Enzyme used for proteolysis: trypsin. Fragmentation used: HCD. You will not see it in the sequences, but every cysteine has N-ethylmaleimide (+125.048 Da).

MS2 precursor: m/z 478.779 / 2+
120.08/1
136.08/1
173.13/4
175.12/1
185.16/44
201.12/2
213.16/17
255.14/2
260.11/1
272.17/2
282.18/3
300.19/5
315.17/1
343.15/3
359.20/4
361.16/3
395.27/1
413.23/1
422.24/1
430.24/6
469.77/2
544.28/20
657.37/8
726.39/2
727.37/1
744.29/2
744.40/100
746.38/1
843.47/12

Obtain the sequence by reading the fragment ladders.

The precursor appears at m/z 478.779 with charge 2+; its neutral mass is 955.543 Da.

y ladder as read from the C-terminus, with water plus a proton (19.018) as the base:
y1 175.12: +156.10 = R
y2 272.17: +97.05 = P
y3 359.20: +87.03 = S
y4 430.24: +71.04 = A
y5 544.28: +114.04 = N
y6 657.37: +113.09 = L/I
y7 744.40: +87.03 = S
y8 843.47: +99.07 = V
From the last y ion to the intact peptide (MH+): 113.08 = L/I

Beginning at a proton (1.007), read the b ions from the N-terminus:
b2 213.16: +212.15 = a gap consistent with L/I + V
b3 300.19: +87.03 = S

The assignment is IVSLNASPR, and calculation gives its mass as 955.545 Da. The ladders do not distinguish L from I.

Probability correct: 0.99
Peak assignments:
y7	744.40
a2	185.16
y5	544.28
b2	213.16
y8	843.47
y6	657.37
y4	430.24
b3	300.19
int. SL-CO	173.13
y3	359.20
b3-H2O	282.18
parent-H2O++	469.77
y2-NH3	255.14
y2	272.17
int. SL	201.12
y7-H2O	726.39
y1	175.12
y7-NH3	727.37
y8-H2O++	413.23
y8++	422.24
int. SLN	315.17
b4-H2O	395.27